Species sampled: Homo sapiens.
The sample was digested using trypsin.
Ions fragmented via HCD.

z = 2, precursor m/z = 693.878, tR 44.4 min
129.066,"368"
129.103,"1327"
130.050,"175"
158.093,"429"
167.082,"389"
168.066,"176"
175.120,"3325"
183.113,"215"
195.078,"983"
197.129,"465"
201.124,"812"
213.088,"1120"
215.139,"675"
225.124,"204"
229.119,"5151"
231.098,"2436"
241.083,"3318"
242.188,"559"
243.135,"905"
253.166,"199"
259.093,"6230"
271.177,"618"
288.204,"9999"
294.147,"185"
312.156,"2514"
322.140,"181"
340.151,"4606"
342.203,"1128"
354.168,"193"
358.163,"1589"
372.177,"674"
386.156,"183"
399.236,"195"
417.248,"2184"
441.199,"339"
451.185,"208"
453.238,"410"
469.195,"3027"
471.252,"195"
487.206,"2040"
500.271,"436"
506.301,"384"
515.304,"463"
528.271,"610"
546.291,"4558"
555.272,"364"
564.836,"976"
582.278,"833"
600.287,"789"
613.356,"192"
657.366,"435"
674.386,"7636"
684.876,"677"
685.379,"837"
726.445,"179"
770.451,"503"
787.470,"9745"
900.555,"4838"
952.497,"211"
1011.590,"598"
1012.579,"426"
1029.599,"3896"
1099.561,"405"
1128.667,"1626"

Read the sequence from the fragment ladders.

Neutral precursor mass: 1385.741 Da, from m/z 693.878 at charge 2+.

From the C-terminus, the y series, with water plus one proton (19.018) as its origin:
y1 175.120: +156.102 = R
y2 288.204: +113.084 = L/I
y3 417.248: +129.044 = tentatively E
y4 546.291: +129.043 = E
y5 674.386: +128.095 = K
y6 787.470: +113.084 = L/I
y7 900.555: +113.085 = L/I
y8 1029.599: +129.044 = E
y9 1128.667: +99.068 = V
Step from the final y ion to the whole peptide (MH+): 258.08 = tentatively E + E

In the b series, reading runs from the N-terminus and begins at a proton (1.007):
b2 259.093: +258.086 = tentatively E + E
b3 358.163: +99.070 = V
b4 487.206: +129.043 = E
b5 600.287: +113.081 = L/I
b(n) 1099.561: +499.274 = residues not identified by this step
Taking water and the last b ion from MH+ leaves 269.18 = possibly L/I + R

From these steps alone: <258.086>VELLKE<129.044>LR. Any L could be I.

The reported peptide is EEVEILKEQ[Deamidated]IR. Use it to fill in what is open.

EE weighs 258.085, for the gap of 258.086.
Q[Deamidated] weighs 129.043, for the gap of 129.044.
The whole peptide comes to 1385.740 Da, against 1385.741 measured.

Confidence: 99%
Peak assignments:
175.120: y1 +R
288.204: y2 +I
417.248: y3 +Q[Deamidated]
546.291: y4 +E
674.386: y5 +K
787.470: y6 +L
900.555: y7 +I
1029.599: y8 +E
515.304: y8 2+
1128.667: y9 +V
564.836: y9 2+
259.093: b2 +EE
358.163: b3 +V
487.206: b4 +E
600.287: b5 +I
1099.561: b9
158.093: y1-NH3
271.177: y2-NH3
399.236: y3-H2O
657.366: y5-NH3
770.451: y6-NH3
1011.590: y8-H2O
1012.579: y8-NH3
506.301: y8-H2O 2+
241.083: b2-H2O
340.151: b3-H2O
469.195: b4-H2O
582.278: b5-H2O
952.497: b8-H2O
231.098: a2
684.876: parent-H2O 2+
201.124: internal EV-CO
215.139: internal EI-CO
225.124: internal EI-H2O
229.119: internal EV
242.188: internal LK
243.135: internal EI
342.203: internal VEI
354.168: internal EQ[Deamidated]I-H2O
372.177: internal EQ[Deamidated]I
500.271: internal LKEQ[Deamidated]
685.379: parent-H2O 2+ M+1